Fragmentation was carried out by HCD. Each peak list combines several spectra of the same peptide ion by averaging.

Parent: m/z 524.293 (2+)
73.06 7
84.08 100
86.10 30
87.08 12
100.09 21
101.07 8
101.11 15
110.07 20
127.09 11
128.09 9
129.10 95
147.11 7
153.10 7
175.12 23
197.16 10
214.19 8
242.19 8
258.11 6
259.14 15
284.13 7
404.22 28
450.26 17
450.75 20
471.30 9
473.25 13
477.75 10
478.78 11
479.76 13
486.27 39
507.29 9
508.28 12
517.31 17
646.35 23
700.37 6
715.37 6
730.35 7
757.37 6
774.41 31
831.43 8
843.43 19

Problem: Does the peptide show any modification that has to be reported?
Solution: Yes. Modification(s): dioxidation on E4.

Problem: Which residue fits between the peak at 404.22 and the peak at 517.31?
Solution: Taking the difference yields 113.09, in agreement with leucine or isoleucine (L/I), residue mass 113.08.

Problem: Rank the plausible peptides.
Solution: KLQE(+31.99)LGATR
Confidence in the match: 99%

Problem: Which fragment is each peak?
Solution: 84.08 K-NH3 immonium, 86.10 L/I immonium, 101.07 Q immonium, 101.11 a1, 175.12 y1, 214.19 a2, 242.19 b2, 259.14 y2-NH3, 404.22 y4, 517.31 y5

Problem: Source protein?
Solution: Large ribosomal subunit protein uL18 (rplR, P0C018), residues 17 to 25.

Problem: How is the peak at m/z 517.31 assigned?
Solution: For m/z 517.31, the assignment is y5: the last 5 residues (LGATR), charge 1+.

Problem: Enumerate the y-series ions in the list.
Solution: y1, y4 and y5.